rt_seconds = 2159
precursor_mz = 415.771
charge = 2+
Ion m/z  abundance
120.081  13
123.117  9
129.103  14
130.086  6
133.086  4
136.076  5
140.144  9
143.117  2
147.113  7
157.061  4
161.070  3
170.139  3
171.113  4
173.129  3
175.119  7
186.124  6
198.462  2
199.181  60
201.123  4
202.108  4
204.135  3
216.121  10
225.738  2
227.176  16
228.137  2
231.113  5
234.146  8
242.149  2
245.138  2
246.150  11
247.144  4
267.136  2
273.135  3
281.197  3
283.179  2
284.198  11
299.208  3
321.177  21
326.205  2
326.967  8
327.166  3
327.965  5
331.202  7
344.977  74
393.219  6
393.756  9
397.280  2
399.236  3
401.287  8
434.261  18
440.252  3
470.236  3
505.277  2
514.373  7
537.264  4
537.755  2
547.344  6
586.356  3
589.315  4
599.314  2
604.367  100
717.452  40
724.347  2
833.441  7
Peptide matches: {"ILGILSSK": "very high, 98%"}
Modified residues: none | Molecular formula: C38H71N9O11 | Explained intensity: 53% | Cleavages seen: 7 of 7 | Order taken from the database: none
Marked peaks: 129.103 -> y1-18, 130.086 -> y1-17, 143.117 -> int. LG-28, 147.113 -> y1, 171.113 -> int. LG, 173.129 -> int. LS-28, 199.181 -> a2, 201.123 -> int. LS, 227.176 -> b2, 234.146 -> y2, 284.198 -> b3, 321.177 -> y3, 397.280 -> b4, 434.261 -> y4, 547.344 -> y5, 586.356 -> y6-18, 604.367 -> y6, 717.452 -> y7

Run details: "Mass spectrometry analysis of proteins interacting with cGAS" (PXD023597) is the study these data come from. Organism: Homo sapiens. Sample conditions: strain: HEK293A; material: cell lysate immunoprecipitate; extract: S-protein agarose pull-down, SDS-PAGE gel slices, trypsin digest. Proteins were digested with trypsin. Instrument used: LTQ Orbitrap Elite. Fragmentation used: HCD.